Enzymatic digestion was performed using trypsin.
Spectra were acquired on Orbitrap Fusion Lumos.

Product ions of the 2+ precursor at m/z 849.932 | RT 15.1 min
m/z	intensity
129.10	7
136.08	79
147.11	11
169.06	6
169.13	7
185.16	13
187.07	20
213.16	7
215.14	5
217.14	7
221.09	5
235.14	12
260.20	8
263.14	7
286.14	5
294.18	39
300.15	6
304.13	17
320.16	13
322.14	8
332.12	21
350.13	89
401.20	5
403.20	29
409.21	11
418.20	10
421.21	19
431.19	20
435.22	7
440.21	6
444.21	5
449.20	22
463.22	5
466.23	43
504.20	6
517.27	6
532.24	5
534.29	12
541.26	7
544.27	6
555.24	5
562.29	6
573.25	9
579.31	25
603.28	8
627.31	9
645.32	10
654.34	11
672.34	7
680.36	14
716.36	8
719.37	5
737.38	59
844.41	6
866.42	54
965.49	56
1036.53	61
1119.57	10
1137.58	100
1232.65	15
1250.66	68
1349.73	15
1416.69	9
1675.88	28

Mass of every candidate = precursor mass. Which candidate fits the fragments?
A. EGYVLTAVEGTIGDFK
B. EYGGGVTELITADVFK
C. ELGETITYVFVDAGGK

A
How many b and y ions does each candidate match? 17 for A, 6 for B and 2 for C.

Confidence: 99%
Identified fragments: 147.11 (y1), 294.18 (y2), 409.21 (y3), 466.23 (y4), 579.31 (y5), 680.36 (y6), 737.38 (y7), 866.42 (y8), 965.49 (y9), 1036.53 (y10), 1137.58 (y11), 1250.66 (y12), 1349.73 (y13), 187.07 (b2), 350.13 (b3), 449.20 (b4), 562.29 (b5), 129.10 (y1-H2O), 719.37 (y7-H2O), 1119.57 (y11-H2O), 1232.65 (y12-H2O), 169.06 (b2-H2O), 332.12 (b3-H2O), 431.19 (b4-H2O), 544.27 (b5-H2O), 645.32 (b6-H2O), 716.36 (b7-H2O), 322.14 (a3), 421.21 (a4), 534.29 (a5), 185.16 (internal-VL-CO), 213.16 (internal-VL), 215.14 (internal-LT), 221.09 (internal-GY), 235.14 (internal-YV-CO), 263.14 (internal-YV), 286.14 (internal-VEG), 300.15 (internal-AVE), 320.16 (internal-GYV), 401.20 (internal-TAVE), 136.08 (Y immonium)